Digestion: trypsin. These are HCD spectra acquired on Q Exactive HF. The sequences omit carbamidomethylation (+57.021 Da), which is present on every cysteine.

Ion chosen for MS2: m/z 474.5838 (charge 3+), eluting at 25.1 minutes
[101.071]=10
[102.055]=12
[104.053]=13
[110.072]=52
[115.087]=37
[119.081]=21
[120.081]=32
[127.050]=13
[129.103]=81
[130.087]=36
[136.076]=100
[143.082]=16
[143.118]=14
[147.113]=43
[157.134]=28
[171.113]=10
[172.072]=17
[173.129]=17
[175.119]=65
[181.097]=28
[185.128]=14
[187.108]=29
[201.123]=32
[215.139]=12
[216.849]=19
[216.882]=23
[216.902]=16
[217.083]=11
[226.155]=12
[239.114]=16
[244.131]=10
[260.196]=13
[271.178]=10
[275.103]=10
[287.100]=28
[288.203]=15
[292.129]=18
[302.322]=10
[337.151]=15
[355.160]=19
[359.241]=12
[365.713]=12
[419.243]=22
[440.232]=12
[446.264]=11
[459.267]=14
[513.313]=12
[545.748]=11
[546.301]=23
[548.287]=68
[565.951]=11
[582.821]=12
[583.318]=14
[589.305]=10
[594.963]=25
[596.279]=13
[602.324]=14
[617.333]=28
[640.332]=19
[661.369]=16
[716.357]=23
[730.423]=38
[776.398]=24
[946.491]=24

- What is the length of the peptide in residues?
  It has 13 residues.

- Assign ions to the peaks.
  101.071: imm. Q | 102.055: imm. E | 136.076: imm. Y | 175.119: y1+ | 275.103: b2-NH3+ | 292.129: b2+ | 365.713: y7++ | 546.301: y5+ | 617.333: y6+ | 730.423: y7+ | 946.491: y9+

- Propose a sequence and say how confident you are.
  YQAISELAGDKAR
Est. probability: 0.99
Could also be: -

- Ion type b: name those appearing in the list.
  b2.

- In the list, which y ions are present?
  y1, y5, y6, y7 and y9.